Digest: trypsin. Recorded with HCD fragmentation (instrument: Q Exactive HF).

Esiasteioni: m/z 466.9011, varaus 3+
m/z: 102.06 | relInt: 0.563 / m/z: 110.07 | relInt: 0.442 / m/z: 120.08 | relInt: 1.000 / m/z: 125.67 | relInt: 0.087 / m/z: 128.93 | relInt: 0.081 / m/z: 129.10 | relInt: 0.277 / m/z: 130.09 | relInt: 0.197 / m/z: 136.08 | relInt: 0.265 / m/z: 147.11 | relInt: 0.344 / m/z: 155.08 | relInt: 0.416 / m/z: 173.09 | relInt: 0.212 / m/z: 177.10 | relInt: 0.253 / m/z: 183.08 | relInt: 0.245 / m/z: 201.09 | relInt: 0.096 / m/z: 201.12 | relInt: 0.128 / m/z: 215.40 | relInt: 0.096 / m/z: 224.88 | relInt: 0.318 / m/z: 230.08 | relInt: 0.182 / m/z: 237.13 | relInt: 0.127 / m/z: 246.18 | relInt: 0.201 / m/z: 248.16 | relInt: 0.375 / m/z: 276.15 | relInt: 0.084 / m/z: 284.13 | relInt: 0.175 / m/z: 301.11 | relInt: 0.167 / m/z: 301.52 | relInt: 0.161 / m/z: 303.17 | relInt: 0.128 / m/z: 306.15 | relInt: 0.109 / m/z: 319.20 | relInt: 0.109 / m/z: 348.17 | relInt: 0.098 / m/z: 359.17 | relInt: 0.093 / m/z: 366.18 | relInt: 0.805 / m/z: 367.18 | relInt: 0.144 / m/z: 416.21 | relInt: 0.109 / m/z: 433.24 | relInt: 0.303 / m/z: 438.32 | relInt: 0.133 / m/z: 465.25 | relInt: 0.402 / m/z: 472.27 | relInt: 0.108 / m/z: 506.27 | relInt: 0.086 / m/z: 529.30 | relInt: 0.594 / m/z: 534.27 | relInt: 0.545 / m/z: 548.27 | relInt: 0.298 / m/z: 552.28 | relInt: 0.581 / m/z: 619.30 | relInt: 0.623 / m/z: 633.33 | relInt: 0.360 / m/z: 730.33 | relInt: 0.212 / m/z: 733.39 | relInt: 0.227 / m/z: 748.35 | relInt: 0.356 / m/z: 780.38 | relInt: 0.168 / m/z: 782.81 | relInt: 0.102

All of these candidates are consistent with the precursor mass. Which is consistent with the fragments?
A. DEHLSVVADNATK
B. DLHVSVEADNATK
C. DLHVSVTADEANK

The answer is B.

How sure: confident
Identified fragments:
| m/z | ion |
|---|---|
| 147.11 | y1 |
| 248.16 | y2 |
| 319.20 | y3 |
| 433.24 | y4 |
| 548.27 | y5 |
| 619.30 | y6 |
| 748.35 | y7 |
| 366.18 | b3 |
| 465.25 | b4 |
| 552.28 | b5 |
| 780.38 | b7 |
| 129.10 | y1-H2O |
| 130.09 | y1-NH3 |
| 416.21 | y4-NH3 |
| 730.33 | y7-H2O |
| 348.17 | b3-H2O |
| 534.27 | b5-H2O |
| 633.33 | b6-H2O |
| 201.12 | a2 |
| 155.08 | internal AT-H2O |
| 173.09 | internal AT |
| 183.08 | internal EA-H2O |
| 201.09 | internal EA |
| 230.08 | internal DN |
| 237.13 | internal HV |
| 301.11 | internal ADN |
| 102.06 | immonium E |
| 110.07 | immonium H |